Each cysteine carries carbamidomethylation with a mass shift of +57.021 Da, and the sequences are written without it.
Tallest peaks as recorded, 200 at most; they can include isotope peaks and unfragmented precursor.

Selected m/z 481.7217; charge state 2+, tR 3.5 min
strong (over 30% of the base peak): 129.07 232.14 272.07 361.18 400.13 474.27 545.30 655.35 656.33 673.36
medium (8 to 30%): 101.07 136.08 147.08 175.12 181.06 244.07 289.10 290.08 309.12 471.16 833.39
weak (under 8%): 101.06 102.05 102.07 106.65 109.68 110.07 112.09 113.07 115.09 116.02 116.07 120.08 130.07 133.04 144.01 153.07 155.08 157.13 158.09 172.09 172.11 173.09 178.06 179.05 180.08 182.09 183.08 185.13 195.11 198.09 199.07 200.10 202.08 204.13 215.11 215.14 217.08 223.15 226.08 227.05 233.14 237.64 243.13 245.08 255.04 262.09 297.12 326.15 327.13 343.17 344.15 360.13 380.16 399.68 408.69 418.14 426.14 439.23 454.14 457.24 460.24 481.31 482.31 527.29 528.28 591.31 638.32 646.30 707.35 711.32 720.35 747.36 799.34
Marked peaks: 175.12 -> y1 +R | 232.14 -> y2 +G | 361.18 -> y3 +E | 474.27 -> y4 +L | 237.64 -> y4²⁺ | 545.30 -> y5 +A | 673.36 -> y6 +Q | 833.39 -> y7 +C | 290.08 -> b2 +EC | 418.14 -> b3 +Q | 158.09 -> y1-NH3 | 215.11 -> y2-NH3 | 343.17 -> y3-H2O | 344.15 -> y3-NH3 | 457.24 -> y4-NH3 | 527.29 -> y5-H2O | 528.28 -> y5-NH3 | 655.35 -> y6-H2O | 656.33 -> y6-NH3 | 408.69 -> y7-NH3²⁺ | 272.07 -> b2-H2O | 400.13 -> b3-H2O | 471.16 -> b4-H2O | 102.05 -> a1 | 262.09 -> a2 | 157.13 -> int AL-CO | 172.11 -> int QA-CO | 185.13 -> int AL | 200.10 -> int QA | 215.14 -> int LE-CO | 243.13 -> int LE | 289.10 -> int CQ | 360.13 -> int CQA | 101.07 -> imm. Q | 112.09 -> imm. R-NH3 | 133.04 -> imm. C(cam) | 102.07 -> imm. Q iso1 | 233.14 -> y2 iso1
Interpretation: ECQALEGR, 99%
Elemental formula: C37H63N13O15S
Calculated monoisotopic mass: 961.4287 Da
Mass error: +0.1 ppm
Backbone bonds with an ion: 7 of 7
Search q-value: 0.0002

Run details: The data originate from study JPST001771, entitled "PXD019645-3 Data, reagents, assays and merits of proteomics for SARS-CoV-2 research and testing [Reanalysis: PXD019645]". Recorded for this sample: material: cells. Protease: trypsin. Mass spectrometer used: Orbitrap Fusion Lumos.